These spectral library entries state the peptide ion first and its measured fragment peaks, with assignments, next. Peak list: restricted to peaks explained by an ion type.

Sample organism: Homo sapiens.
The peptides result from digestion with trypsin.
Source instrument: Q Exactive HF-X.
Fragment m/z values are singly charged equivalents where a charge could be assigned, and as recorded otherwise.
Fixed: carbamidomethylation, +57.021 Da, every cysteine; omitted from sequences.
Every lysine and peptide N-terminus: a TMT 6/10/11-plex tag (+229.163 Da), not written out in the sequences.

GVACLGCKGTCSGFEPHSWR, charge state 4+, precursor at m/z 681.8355
102.055,7.4 "immonium E"
110.072,27.4 "immonium H"
120.081,29.5 "immonium F"
133.043,19.2 "immonium C(cam)"
175.119,19.1 "y1"
230.171,100.0 "intact tag"
386.261,11.5 "b2"
448.231,17.4 "y3"
457.298,18.8 "b3"
585.291,24.2 "y4"
589.334,5.4 "a4"
617.329,30.5 "b4"
787.436,8.4 "b6"
793.375,6.4 "y6-H2O"
811.385,5.6 "y6"
1015.476,4.5 "y8"
1102.512,4.5 "y9"
1276.731,5.2 "a8"
1304.725,14.6 "b8"
1434.803,5.5 "a10"
1444.786,4.2 "b10-H2O"
1462.794,8.5 "b10"
1709.859,6.0 "b12"
1766.881,20.1 "b13"
2042.991,4.3 "b15"
Assignment confidence: 0.99

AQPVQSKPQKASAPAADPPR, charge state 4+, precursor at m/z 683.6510
101.071,1.4 "immonium Q"
112.087,1.5 "immonium R-NH3"
158.093,1.2 "y1-NH3"
175.120,26.5 "y1"
230.171,17.4 "intact tag"
255.146,4.1 "y2-NH3"
272.173,2.7 "y2"
273.213,3.1 "a1"
301.208,8.1 "b1"
351.215,7.7 "y3-H2O"
352.199,5.6 "y3-NH3"
355.162,3.9 "int. PAAD"
369.226,100.0 "y3"
401.272,3.0 "a2"
429.267,14.2 "b2"
597.395,1.7 "a4"
625.389,2.3 "b4"
723.381,1.6 "y7"
753.449,2.4 "b5"
769.483,1.3 "int. PVQSK"
812.489,2.0 "int. PQKASA"
1169.745,4.6 "a7"
1197.739,9.1 "b7"
1534.859,1.2 "y13"
1752.113,1.4 "a10"
1780.111,3.2 "b10"
1823.153,1.7 "a11"
1851.147,4.2 "b11"
1910.185,2.5 "a12"
1938.180,9.2 "b12"
1981.222,8.1 "a13"
1992.201,1.7 "b13-NH3"
2009.219,14.8 "b13"
2149.312,1.7 "a15"
2177.306,5.4 "b15"
2248.346,3.8 "b16"
2346.351,3.9 "b17-NH3"
2363.373,63.5 "b17"
2731.600,10.1 "prec"
Assignment confidence: 0.99